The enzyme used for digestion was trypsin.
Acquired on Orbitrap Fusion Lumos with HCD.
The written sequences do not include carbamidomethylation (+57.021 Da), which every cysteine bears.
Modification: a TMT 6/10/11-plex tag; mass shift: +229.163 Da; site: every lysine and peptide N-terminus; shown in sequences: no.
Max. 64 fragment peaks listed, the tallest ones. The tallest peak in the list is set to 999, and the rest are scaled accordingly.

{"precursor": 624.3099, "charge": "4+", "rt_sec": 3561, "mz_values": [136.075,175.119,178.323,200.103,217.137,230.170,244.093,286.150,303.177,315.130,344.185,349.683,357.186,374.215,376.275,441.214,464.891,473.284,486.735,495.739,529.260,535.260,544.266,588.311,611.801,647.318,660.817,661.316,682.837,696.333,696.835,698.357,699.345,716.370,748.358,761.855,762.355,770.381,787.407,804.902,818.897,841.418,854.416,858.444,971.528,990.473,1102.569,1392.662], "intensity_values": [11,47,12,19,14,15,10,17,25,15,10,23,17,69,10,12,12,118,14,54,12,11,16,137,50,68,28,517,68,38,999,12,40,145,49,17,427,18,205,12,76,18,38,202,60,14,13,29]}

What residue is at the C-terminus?
R = arginine.

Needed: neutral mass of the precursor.
First m/z − 1.00728, then × 4: 2493.210 Da.

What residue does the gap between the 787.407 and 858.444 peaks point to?
The separation is 71.037, consistent with alanine (A) at residue mass 71.037.

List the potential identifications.
ADRDESSPYAAMLAAQDVAQR, 99%

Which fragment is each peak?
  136.075 immonium Y
  175.119 y1
  200.103 internal-AQ
  230.170 intact tag
  244.093 internal-QD
  286.150 y2-NH3
  303.177 y2
  315.130 internal-AQD
  344.185 b4++
  349.683 y6-H2O++
  357.186 y3-NH3
  374.215 y3
  473.284 y4
  486.735 b7-H2O++
  495.739 b7++
  535.260 b8-H2O++
  544.266 b8++
  588.311 y5
  661.316 b10++
  696.835 b11++
  698.357 y6-H2O
  699.345 y6-NH3
  716.370 y6
  762.355 b12++
  770.381 y7-NH3
  787.407 y7
  818.897 b13++
  841.418 y8-NH3
  854.416 b14++
  858.444 y8
  971.528 y9
  990.473 b7
  1102.569 y10
  1392.662 b11